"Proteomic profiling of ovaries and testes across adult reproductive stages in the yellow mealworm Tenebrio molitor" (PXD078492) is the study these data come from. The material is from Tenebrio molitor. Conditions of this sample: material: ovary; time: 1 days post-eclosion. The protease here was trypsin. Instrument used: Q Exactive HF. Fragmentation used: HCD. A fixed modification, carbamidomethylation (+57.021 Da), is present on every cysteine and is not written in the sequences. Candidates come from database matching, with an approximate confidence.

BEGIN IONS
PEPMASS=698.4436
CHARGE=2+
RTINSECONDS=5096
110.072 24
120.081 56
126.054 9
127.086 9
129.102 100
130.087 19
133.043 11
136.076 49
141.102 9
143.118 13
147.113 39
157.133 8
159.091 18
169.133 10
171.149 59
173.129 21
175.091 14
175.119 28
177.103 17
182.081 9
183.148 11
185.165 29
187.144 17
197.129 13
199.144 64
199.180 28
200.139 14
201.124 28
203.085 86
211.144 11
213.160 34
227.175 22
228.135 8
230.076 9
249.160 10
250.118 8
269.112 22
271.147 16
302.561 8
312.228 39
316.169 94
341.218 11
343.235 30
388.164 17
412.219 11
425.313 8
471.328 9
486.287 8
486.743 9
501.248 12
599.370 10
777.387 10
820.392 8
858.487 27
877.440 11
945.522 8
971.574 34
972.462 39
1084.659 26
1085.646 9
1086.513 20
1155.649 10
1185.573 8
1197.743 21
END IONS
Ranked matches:
- VVLLLCNLKPVK [99%]
Mods: only the fixed ones
Monoisotopic mass: 1394.8683 Da
Precursor error: +3.1 ppm
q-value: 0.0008
Source protein: Mannosyl-oligosaccharide glucosidase (GEV33_010447, A0A8J6LAN3)
Species: Tenebrio molitor
Identified fragments: [(147.113, "y1"), (343.235, "y3"), (471.328, "y4"), (858.487, "y7"), (971.574, "y8"), (486.287, "y8^2"), (1084.659, "y9"), (1197.743, "y10"), (599.370, "y10^2"), (199.144, "b2"), (312.228, "b3"), (425.313, "b4"), (129.102, "y1-H2O"), (130.087, "y1-NH3"), (341.218, "y6-NH3^2"), (171.149, "a2"), (388.164, "internal-LCN"), (501.248, "internal-LLCN"), (133.043, "immonium C(cam)")]